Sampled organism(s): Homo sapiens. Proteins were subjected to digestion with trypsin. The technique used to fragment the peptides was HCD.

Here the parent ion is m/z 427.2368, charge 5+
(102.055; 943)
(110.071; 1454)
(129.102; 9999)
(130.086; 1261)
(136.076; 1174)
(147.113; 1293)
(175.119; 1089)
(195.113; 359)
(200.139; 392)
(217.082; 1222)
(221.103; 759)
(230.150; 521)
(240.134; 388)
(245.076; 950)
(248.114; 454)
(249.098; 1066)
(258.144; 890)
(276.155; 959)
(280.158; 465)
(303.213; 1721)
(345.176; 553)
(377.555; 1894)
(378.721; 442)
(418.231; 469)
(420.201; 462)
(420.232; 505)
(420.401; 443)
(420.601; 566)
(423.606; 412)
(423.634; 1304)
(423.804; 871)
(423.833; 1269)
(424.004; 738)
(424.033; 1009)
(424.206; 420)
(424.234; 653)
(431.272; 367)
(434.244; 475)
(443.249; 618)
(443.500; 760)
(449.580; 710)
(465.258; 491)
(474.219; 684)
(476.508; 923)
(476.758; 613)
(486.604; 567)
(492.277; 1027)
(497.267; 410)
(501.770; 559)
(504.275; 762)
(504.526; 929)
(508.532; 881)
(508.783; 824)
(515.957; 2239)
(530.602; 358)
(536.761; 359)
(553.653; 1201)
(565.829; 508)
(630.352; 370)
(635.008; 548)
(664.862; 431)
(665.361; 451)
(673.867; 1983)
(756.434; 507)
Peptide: TKDELAKSEAKRKELEEK [99%]
Mods: none | Calculated monoisotopic mass: 2131.1485 Da | Precursor mass error: -0.4 ppm | Share of listed intensity explained: 55% | Measured neutral mass: 2131.148 Da
Matched peaks:
(102.055; 943) [imm. E]
(110.071; 1454) [unassigned]
(129.102; 9999) [y1-H2O]
(130.086; 1261) [y1-NH3]
(136.076; 1174) [unassigned]
(147.113; 1293) [y1]
(175.119; 1089) [unassigned]
(195.113; 359) [unassigned]
(200.139; 392) [unassigned]
(217.082; 1222) [unassigned]
(221.103; 759) [unassigned]
(230.150; 521) [b2]
(240.134; 388) [unassigned]
(245.076; 950) [unassigned]
(248.114; 454) [unassigned]
(249.098; 1066) [unassigned]
(258.144; 890) [y2-H2O]
(276.155; 959) [y2]
(280.158; 465) [unassigned]
(303.213; 1721) [unassigned]
(345.176; 553) [b3]
(377.555; 1894) [y9^3]
(378.721; 442) [unassigned]
(418.231; 469) [unassigned]
(420.201; 462) [unassigned]
(420.232; 505) [unassigned]
(420.401; 443) [unassigned]
(420.601; 566) [unassigned]
(423.606; 412) [unassigned]
(423.634; 1304) [prec-H2O^5]
(423.804; 871) [unassigned]
(423.833; 1269) [prec-NH3^5]
(424.004; 738) [unassigned]
(424.033; 1009) [prec-NH3^5 13C]
(424.206; 420) [unassigned]
(424.234; 653) [prec-NH3^5 13C2]
(431.272; 367) [unassigned]
(434.244; 475) [unassigned]
(443.249; 618) [unassigned]
(443.500; 760) [unassigned]
(449.580; 710) [y11^3]
(465.258; 491) [unassigned]
(474.219; 684) [b4]
(476.508; 923) [unassigned]
(476.758; 613) [unassigned]
(486.604; 567) [unassigned]
(492.277; 1027) [y12^3]
(497.267; 410) [unassigned]
(501.770; 559) [unassigned]
(504.275; 762) [unassigned]
(504.526; 929) [unassigned]
(508.532; 881) [unassigned]
(508.783; 824) [unassigned]
(515.957; 2239) [y13^3]
(530.602; 358) [unassigned]
(536.761; 359) [unassigned]
(553.653; 1201) [y14^3]
(565.829; 508) [y9^2]
(630.352; 370) [y10^2]
(635.008; 548) [y16^3]
(664.862; 431) [y11-H2O^2]
(665.361; 451) [y11-H2O^2 13C]
(673.867; 1983) [y11^2]
(756.434; 507) [unassigned]